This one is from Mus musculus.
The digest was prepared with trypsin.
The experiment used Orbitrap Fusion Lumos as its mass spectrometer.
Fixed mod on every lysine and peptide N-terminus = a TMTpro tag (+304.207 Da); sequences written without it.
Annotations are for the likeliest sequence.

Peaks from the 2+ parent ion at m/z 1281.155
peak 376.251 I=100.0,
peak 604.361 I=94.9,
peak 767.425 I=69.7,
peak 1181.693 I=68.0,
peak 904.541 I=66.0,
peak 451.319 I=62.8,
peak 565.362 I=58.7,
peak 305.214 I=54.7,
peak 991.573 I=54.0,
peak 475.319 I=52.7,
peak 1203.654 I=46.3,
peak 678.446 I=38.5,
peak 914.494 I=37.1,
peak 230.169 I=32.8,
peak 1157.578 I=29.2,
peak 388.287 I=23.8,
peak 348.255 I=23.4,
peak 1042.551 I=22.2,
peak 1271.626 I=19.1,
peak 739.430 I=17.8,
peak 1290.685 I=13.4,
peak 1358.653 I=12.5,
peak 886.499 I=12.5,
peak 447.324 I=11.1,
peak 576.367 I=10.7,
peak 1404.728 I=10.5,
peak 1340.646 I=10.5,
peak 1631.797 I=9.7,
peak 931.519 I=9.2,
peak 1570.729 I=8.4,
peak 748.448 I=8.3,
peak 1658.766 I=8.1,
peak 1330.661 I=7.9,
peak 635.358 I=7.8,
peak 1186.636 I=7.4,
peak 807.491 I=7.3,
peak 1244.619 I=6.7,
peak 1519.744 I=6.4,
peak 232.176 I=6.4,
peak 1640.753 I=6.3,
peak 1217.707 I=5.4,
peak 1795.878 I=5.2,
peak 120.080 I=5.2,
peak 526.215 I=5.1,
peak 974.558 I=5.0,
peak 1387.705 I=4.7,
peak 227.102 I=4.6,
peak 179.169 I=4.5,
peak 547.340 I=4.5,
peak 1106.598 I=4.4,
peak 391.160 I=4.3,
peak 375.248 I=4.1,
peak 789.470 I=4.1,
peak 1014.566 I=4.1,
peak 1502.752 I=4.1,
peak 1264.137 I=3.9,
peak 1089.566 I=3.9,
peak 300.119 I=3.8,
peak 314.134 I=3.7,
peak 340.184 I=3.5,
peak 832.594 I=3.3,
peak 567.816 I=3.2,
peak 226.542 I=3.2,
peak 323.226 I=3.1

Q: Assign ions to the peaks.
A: {"120.080": "immonium F", "227.102": "int PE", "300.119": "int SPD", "305.214": "whole tag", "314.134": "int SPE", "340.184": "int PEL", "348.255": "a1", "376.251": "b1", "391.160": "int FQD", "447.324": "a2", "451.319": "y1", "475.319": "b2", "526.215": "int PDSPE", "565.362": "y2", "576.367": "a3", "604.361": "b3", "678.446": "y3", "739.430": "a4", "767.425": "b4", "807.491": "y4", "886.499": "a5", "904.541": "y5", "914.494": "b5", "991.573": "y6", "1042.551": "b6", "1089.566": "y7-NH3", "1106.598": "y7", "1157.578": "b7", "1186.636": "y8-NH3", "1203.654": "y8", "1271.626": "b8", "1290.685": "y9", "1330.661": "a9", "1340.646": "b9-H2O", "1358.653": "b9", "1387.705": "y10-NH3", "1404.728": "y10", "1519.744": "y11", "1570.729": "b11"}

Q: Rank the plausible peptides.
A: {"AVEYFQDNSPDSPELNK": "very strong"}